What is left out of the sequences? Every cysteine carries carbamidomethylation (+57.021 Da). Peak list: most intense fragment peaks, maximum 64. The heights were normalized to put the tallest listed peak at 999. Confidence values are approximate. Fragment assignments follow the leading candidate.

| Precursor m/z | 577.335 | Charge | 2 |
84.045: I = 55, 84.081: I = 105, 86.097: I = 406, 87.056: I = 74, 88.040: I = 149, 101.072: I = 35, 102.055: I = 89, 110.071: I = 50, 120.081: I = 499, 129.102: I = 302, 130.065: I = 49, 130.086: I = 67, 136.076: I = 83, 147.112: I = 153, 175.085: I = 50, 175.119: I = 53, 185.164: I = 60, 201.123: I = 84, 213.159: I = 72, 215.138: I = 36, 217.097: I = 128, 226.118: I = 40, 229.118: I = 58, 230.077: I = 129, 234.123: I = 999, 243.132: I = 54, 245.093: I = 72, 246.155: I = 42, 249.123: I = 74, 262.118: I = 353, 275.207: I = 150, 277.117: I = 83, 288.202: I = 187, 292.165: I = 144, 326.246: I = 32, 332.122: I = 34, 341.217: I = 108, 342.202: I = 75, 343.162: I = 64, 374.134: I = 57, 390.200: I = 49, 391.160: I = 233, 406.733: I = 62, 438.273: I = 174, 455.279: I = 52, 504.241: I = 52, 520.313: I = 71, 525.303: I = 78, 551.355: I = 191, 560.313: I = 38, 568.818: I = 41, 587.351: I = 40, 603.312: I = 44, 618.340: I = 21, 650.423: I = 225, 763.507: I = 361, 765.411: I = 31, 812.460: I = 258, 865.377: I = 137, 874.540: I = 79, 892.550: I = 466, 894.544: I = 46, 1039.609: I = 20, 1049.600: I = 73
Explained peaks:
m/z 147.112: y(1)
m/z 275.207: y(2)
m/z 438.273: y(3)
m/z 551.355: y(4)
m/z 650.423: y(5)
m/z 763.507: y(6)
m/z 892.550: y(7)
m/z 1039.609: y(8)
m/z 520.313: y(8)^2+
m/z 262.118: b(2)
m/z 391.160: b(3)
m/z 504.241: b(4)
m/z 603.312: b(5)
m/z 129.102: y(1)-18
m/z 130.086: y(1)-17
m/z 874.540: y(7)-18
m/z 245.093: b(2)-17
m/z 374.134: b(3)-17
m/z 87.056: a(1)
m/z 234.123: a(2)
m/z 568.818: prec-17^2+
m/z 185.164: int. LV-28
m/z 213.159: int. LV
m/z 215.138: int. EL-28
m/z 243.132: int. EL
m/z 249.123: int. FE-28
m/z 277.117: int. FE
m/z 292.165: int. YK
m/z 326.246: int. LVL
m/z 342.202: int. ELV
m/z 390.200: int. FEL
m/z 84.045: immonium E-18
m/z 84.081: immonium K-17
m/z 86.097: immonium L/I
m/z 102.055: immonium E
m/z 120.081: immonium F
m/z 136.076: immonium Y
Plausible peptides:
1. NFELVLYKK | 99%
Molecular formula: C56H88N12O14
Intensity explained: 74%
Cleavages seen: 8 of 8
Stretches of unproven order: none

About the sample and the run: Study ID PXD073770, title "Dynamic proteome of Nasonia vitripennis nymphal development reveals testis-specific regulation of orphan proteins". The sample material stems from Nasonia vitripennis. Protein digestion was performed with trypsin. The instrument used was Q Exactive HF.